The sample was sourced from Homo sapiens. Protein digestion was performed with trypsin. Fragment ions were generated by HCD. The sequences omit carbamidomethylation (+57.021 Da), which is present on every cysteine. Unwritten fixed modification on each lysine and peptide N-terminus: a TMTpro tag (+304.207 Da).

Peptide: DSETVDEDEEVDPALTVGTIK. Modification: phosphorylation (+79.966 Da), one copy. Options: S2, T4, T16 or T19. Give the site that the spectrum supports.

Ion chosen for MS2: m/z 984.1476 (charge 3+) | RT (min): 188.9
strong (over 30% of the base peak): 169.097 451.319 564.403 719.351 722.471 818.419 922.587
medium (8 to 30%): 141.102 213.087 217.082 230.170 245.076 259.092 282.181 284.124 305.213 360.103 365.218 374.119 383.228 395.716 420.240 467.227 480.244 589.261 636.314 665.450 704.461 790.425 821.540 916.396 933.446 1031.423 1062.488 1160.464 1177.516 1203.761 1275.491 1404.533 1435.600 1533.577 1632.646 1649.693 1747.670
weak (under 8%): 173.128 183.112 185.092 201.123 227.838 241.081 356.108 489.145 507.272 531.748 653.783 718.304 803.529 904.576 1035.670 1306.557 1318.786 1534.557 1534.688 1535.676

Result: site T4, DSET[+79.9663]VDEDEEVDPALTVGTIK. Putting the modification on T4 matches b2 at 507.272 and b3 at 636.314; putting it on S2 does not. With the modification on T4 there is a fit to y6 at 922.587, b7 at 1160.464 and b12 at 1747.670; with it on T16 there is not. Fits T4, not T19: y4 at 722.471, y5 at 821.540 and y6 at 922.587.

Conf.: confident
Fragment annotation:
| m/z | ion |
|---|---|
| 722.471 | y4 |
| 451.319 | y1 |
| 818.419 | b5-H3PO4 |
| 169.097 | int(PA) |
| 719.351 | b4-H3PO4 |
| 922.587 | y6 |
| 564.403 | y2 |
| 821.540 | y5 |
| 1747.670 | b12 |
| 665.450 | y3 |
| 245.076 | int(DE) |
| 141.102 | int(PA-CO) |
| 420.240 | b1 |
| 1649.693 | b12-H3PO4 |
| 636.314 | b3 |
| 933.446 | b6-H3PO4 |
| 284.124 | int(DPA) |
| 1160.464 | b7 |
| 1031.423 | b6 |
| 1632.646 | b11 |
| 704.461 | y4-H2O |
| 282.181 | int(PAL) |
| 213.087 | int(DP) |
| 1533.577 | b10 |
| 1275.491 | b8 |
| 1177.516 | b8-H3PO4 |
| 374.119 | int(EDE) |
| 1203.761 | y9 |
| 1062.488 | b7-H3PO4 |
| 1435.600 | b10-H3PO4 |
| 916.396 | b5 |
| 360.103 | int(DED) |
| 1404.533 | b9 |
| 305.213 | tag ion |
| 217.082 | int(SE) |
| 383.228 | int(PALT) |
| 259.092 | int(EE) |
| 173.128 | int(TV-CO) |
| 507.272 | b2 |
| 1306.557 | b9-H3PO4 |
| 803.529 | y5-H2O |
| 904.576 | y6-H2O |
| 183.112 | int(TV-H2O) |
| 185.092 | int(DP-CO) |
| 241.081 | int(EE-H2O) |
| 356.108 | int(EDE-H2O) |
| 201.123 | int(TV) |
| 489.145 | int(DEDE) |
| 1035.670 | y7 |
| 1318.786 | y10 |